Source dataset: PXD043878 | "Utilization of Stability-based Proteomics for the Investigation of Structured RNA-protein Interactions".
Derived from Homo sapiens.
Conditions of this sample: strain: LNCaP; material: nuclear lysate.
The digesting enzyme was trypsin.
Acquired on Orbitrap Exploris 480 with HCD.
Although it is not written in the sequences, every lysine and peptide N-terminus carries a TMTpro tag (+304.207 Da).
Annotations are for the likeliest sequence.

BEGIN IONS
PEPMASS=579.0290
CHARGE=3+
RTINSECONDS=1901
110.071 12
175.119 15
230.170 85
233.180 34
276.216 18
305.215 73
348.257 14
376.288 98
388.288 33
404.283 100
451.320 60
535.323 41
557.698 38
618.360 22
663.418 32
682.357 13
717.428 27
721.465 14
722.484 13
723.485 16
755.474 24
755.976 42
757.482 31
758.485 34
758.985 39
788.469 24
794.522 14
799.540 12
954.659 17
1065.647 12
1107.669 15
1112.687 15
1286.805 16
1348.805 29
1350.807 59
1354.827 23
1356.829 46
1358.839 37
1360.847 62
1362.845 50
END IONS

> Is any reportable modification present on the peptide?
Yes. Modification(s): oxidation on M3.

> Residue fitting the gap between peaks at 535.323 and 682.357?
Measured gap 147.034 versus residue mass 147.035: a match to methionine (M) with oxidation.

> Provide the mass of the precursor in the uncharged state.
1734.065 Da, from (m/z − 1.00728) × 3.

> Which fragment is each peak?
mz,ion
451.320,y1 +K
954.659,y3 +AK
404.283,b1 +V
535.323,b2 +M
682.357,b3 +M[+15.9949]
618.360,b3-CH4SO
717.428,b4-CH4SO
788.469,b5-CH4SO
376.288,a1
557.698,precursor-CH4SO(3+)
305.215,intact tag

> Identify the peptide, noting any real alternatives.
  VMM[+15.9949]VAKK (confidence 99%)